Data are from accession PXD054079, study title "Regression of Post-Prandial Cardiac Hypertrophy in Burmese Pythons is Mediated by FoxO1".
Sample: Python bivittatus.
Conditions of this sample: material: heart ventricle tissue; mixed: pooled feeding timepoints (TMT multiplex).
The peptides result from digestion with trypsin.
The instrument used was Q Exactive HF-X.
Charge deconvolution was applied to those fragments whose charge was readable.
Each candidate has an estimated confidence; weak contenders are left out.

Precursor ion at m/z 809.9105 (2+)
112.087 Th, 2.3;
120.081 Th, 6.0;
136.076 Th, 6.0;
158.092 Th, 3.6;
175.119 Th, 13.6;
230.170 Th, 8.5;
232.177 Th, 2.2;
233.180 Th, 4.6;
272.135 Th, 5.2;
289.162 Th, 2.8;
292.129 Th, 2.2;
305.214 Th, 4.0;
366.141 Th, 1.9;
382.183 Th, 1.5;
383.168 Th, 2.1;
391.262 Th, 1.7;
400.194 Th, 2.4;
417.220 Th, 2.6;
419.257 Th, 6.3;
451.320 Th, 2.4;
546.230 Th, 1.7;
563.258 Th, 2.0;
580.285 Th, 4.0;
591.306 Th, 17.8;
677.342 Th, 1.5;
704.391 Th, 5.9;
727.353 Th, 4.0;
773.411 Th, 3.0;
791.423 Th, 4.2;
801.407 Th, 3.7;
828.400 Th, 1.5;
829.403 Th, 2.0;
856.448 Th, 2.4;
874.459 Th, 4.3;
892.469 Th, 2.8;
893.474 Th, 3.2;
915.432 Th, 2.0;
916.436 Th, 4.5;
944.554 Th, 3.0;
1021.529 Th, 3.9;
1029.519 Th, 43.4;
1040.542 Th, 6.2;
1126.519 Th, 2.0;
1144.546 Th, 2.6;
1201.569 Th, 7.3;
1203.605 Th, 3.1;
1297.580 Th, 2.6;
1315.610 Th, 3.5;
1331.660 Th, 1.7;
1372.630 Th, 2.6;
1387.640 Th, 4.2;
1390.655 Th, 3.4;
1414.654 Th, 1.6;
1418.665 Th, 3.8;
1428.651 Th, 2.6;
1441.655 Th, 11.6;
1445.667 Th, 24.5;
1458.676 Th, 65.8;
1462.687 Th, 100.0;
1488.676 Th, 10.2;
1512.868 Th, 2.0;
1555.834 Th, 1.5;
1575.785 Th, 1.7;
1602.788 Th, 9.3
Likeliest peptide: [TMTpro]-NGDLSTFYQNR (high, 99%)
Modifications: a TMTpro tag on the N-terminus; Error: -0.4 ppm; Backbone bonds with an ion: 9 of 10; Source protein: Mitochondrial import receptor subunit TOM70 (TOMM70, A0A9F2NIE4); Position in protein: 128-138; Measured neutral mass: 1617.806 Da
Annotation: 175.119 (y1) | 289.162 (y2) | 417.220 (y3) | 580.285 (y4) | 727.353 (y5) | 828.400 (y6) | 915.432 (y7) | 419.257 (b1) | 591.306 (b3) | 704.391 (b4) | 791.423 (b5) | 892.469 (b6) | 158.092 (y1-NH3) | 272.135 (y2-NH3) | 400.194 (y3-NH3) | 563.258 (y4-NH3) | 1126.519 (y9-NH3) | 773.411 (b5-H2O) | 874.459 (b6-H2O) | 1021.529 (b7-H2O) | 391.262 (a1) | 112.087 (R-NH3 immonium) | 120.081 (F immonium) | 136.076 (Y immonium) | 305.214 (cleaved tag)